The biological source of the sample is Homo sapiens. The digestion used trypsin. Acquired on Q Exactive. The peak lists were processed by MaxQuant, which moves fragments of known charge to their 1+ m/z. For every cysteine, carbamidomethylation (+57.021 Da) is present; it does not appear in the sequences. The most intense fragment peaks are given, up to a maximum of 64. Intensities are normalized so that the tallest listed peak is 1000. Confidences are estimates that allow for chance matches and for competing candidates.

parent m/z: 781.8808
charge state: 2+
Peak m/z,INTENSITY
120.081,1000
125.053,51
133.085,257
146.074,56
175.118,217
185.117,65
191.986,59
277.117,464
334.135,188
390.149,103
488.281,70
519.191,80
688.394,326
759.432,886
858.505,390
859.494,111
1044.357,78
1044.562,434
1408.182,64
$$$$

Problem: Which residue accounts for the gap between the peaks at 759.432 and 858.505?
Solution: The difference is 99.073, which corresponds to valine (V), residue mass 99.068.

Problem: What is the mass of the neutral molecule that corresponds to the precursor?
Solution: The m/z less the proton mass (1.00728), all multiplied by 2, is 1561.747 Da.

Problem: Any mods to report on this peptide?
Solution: Yes, it bears cyclisation to pyroglutamate on the N-terminus.

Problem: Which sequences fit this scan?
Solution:
  (pyro)-QMFEGEVASLEALR [99%]

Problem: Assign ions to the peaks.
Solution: y(1) = 175.118 | y(4) = 488.281 | y(6) = 688.394 | y(7) = 759.432 | y(8) = 858.505 | y(10) = 1044.562 | b(3) = 390.149 | b(4) = 519.191 | int(FE) = 277.117 | immonium F = 120.081

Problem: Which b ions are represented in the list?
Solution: b3 and b4.

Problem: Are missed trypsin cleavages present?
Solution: The peptide contains none.

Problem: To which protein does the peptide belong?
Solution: Fructosamine-3-kinase (FN3K, Q9H479), residues 50 to 63.

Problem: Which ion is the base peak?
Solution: m/z 120.081 is identified as immonium F, representing the immonium ion of phenylalanine.